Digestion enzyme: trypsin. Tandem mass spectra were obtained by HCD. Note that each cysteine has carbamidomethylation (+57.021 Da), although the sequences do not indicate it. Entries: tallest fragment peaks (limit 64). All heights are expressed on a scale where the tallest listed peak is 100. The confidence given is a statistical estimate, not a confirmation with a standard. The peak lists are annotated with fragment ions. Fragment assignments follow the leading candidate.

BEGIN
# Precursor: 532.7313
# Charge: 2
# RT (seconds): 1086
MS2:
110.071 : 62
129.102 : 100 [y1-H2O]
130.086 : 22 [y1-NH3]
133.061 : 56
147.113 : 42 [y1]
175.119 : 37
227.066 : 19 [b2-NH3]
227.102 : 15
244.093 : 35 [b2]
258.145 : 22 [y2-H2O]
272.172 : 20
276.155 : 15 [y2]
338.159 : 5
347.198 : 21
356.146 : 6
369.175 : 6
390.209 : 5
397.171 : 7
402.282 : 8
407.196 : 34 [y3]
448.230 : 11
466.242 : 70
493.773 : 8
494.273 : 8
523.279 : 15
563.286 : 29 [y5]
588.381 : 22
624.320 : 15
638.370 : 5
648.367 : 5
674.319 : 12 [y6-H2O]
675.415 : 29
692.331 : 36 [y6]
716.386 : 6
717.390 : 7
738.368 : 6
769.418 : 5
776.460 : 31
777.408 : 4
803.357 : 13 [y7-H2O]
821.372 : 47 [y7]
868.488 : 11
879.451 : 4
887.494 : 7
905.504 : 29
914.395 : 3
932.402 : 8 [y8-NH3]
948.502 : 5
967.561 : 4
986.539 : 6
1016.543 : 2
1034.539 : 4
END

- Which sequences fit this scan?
  DQEEGVMEK
Reliability: 99%
Lower-ranked matches: none in contention